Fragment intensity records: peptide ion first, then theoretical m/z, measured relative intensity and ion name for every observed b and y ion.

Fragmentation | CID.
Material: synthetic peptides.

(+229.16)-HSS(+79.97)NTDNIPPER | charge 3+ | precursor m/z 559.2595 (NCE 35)
175.119; 6 [y1] / 201.111; 2 [y3^2] / 227.634; 1 [b2^2] /
249.637; 12 [y4^2] / 304.162; 5 [y2] / 311.133; 1 [b3^2] /
363.201; 1 [y6^2] / 367.229; 3 [b1] / 368.155; 2 [b4^2] /
401.214; 6 [y3] / 418.679; 4 [b5^2] / 420.714; 2 [y7^2] /
454.261; 4 [b2] / 471.238; 3 [y8^2] / 476.192; 20 [b6^2] /
498.267; 100 [y4] / 528.259; 18 [y9^2] / 533.214; 53 [b7^2] /
589.756; 81 [b8^2] / 611.351; 6 [y5] / 621.260; 2 [b3] /
638.282; 4 [b9^2] / 655.275; 3 [y11^2] / 686.808; 3 [b10^2] /
725.394; 11 [y6] / 735.302; 1 [b4] / 751.330; 5 [b11^2] /
836.350; 1 [b5] / 840.421; 3 [y7] / 941.469; 1 [y8] /
951.377; 1 [b6] / 1065.420; 1 [b7] / 1178.504; 2 [b8]

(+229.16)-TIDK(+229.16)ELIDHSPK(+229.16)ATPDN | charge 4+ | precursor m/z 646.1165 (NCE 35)
248.088; 2 [y2] / 331.218; 1 [b1] / 345.140; 21 [y3] /
444.302; 1 [b2] / 446.188; 4 [y4] / 458.797; 2 [b4^2] /
486.272; 3 [y7^2] / 508.633; 35 [b9^3] / 512.945; 6 [y12^3] /
517.225; 15 [y5] / 523.318; 26 [b5^2] / 529.788; 11 [y8^2] /
537.643; 80 [b10^3] / 555.960; 100 [y13^3] / 559.329; 15 [b3] /
569.994; 3 [b11^3] / 579.860; 22 [b6^2] / 598.317; 8 [y9^2] /
636.402; 5 [b7^2] / 675.046; 16 [y14^3] / 689.080; 12 [b12^3] /
693.916; 97 [b8^2] / 712.373; 9 [y11^2] / 713.388; 18 [y15^3] /
746.442; 63 [b14^3] / 751.083; 1 [y16^3] / 762.445; 31 [b9^2] /
768.915; 1 [y12^2] / 805.961; 16 [b10^2] / 817.135; 6 [b16^3] /
833.436; 2 [y13^2] / 854.488; 1 [b11^2] / 874.483; 1 [y6] /
971.536; 16 [y7] / 1033.117; 2 [b12^2] / 1058.568; 3 [y8]

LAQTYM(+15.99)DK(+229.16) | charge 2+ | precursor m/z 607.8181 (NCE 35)
185.128; 6 [b2] / 313.187; 18 [b3] / 376.276; 31 [y1] /
401.204; 8 [y4^2] / 414.235; 24 [b4] / 451.728; 4 [y5^2] /
491.303; 44 [y2] / 515.757; 100 [y6^2] / 551.276; 33 [y7^2] /
577.298; 80 [b5] / 638.338; 90 [y3] / 724.333; 12 [b6] /
801.401; 52 [y4] / 839.360; 10 [b7] / 902.449; 71 [y5] /
1030.508; 2 [y6]

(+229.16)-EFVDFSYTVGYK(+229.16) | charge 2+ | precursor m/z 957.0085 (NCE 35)
359.213; 15 [b1] / 376.276; 27 [y1] / 506.281; 20 [b2] /
539.339; 10 [y2] / 596.361; 51 [y3] / 597.324; 14 [y8^2] /
605.350; 16 [b3] / 654.837; 1 [y9^2] / 695.429; 16 [y4] /
720.377; 100 [b4] / 796.477; 21 [y5] / 867.445; 20 [b5] /
1046.572; 22 [y7] / 1117.540; 8 [b7] / 1193.640; 65 [y8] /
1218.588; 12 [b8] / 1308.667; 23 [y9] / 1317.656; 10 [b9] /
1374.678; 8 [b10] / 1407.736; 10 [y10] / 1537.741; 7 [b11] /
1554.804; 13 [y11]

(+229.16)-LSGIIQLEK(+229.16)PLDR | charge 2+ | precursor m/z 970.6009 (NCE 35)
343.254; 9 [b1] / 430.286; 10 [b2] / 487.308; 20 [b3] /
493.795; 1 [y6^2] / 500.283; 17 [y4] / 550.337; 2 [y7^2] /
600.392; 35 [b4] / 614.367; 3 [y8^2] / 713.476; 19 [b5] /
720.963; 12 [b9^2] / 727.451; 2 [y10^2] / 755.961; 3 [y11^2] /
769.490; 4 [b10^2] / 799.477; 9 [y12^2] / 826.032; 10 [b11^2] /
841.534; 24 [b6] / 857.541; 61 [y5] / 883.545; 100 [b12^2] /
954.619; 22 [b7] / 986.583; 12 [y6] / 1083.661; 47 [b8] /
1099.667; 16 [y7] / 1227.726; 17 [y8] / 1340.810; 19 [y9] /
1440.919; 23 [b9] / 1453.894; 2 [y10] / 1510.915; 7 [y11] /
1537.972; 3 [b10] / 1597.948; 17 [y12] / 1651.056; 3 [b11] /
1766.083; 47 [b12]

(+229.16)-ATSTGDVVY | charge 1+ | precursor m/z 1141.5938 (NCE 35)
402.255; 3 [b2] / 489.287; 4 [b3] / 590.335; 5 [b4] /
647.356; 4 [b5] / 762.383; 100 [b6] / 861.452; 66 [b7] /
960.520; 96 [b8]

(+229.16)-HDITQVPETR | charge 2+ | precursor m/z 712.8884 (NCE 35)
276.167; 52 [y2] / 367.229; 20 [b1] / 405.209; 1 [y3] /
412.727; 3 [b5^2] / 462.261; 3 [b6^2] / 482.256; 100 [b2] /
502.262; 37 [y4] / 529.777; 4 [y9^2] / 595.340; 22 [b3] /
601.330; 12 [y5] / 625.833; 2 [b9^2] / 696.388; 18 [b4] /
729.389; 6 [y6] / 824.446; 35 [b5] / 830.437; 37 [y7] /
923.515; 72 [b6] / 943.521; 96 [y8] / 1020.568; 2 [b7] /
1058.548; 47 [y9] / 1149.610; 56 [b8] / 1250.658; 3 [b9]

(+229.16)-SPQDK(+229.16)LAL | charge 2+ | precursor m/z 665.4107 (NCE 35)
316.223; 2 [y3] / 317.202; 30 [b1] / 507.313; 41 [y7^2] /
542.314; 14 [b3] / 564.345; 61 [b6^2] / 599.863; 100 [b7^2] /
673.481; 86 [y4] / 788.508; 7 [y5] / 916.567; 3 [y6] /
1013.619; 79 [y7] / 1014.598; 5 [b5]

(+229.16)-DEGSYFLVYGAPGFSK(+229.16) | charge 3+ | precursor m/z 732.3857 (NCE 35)
345.197; 2 [b1] / 376.276; 15 [y1] / 382.729; 43 [y5^2] /
418.247; 5 [y6^2] / 446.758; 2 [y7^2] / 463.308; 26 [y2] /
474.240; 1 [b2] / 528.290; 8 [y8^2] / 531.261; 1 [b3] /
577.824; 5 [y9^2] / 610.376; 11 [y3] / 618.293; 4 [b4] /
634.366; 1 [y10^2] / 667.398; 10 [y4] / 707.900; 8 [y11^2] /
764.450; 100 [y5] / 781.357; 2 [b5] / 789.432; 2 [y12^2] /
835.488; 5 [y6] / 892.509; 14 [y7] / 928.425; 4 [b6] /
1041.509; 5 [b7] / 1055.572; 4 [y8] / 1140.578; 13 [b8] /
1303.641; 3 [b9] / 1360.662; 1 [b10] / 1431.699; 11 [b11]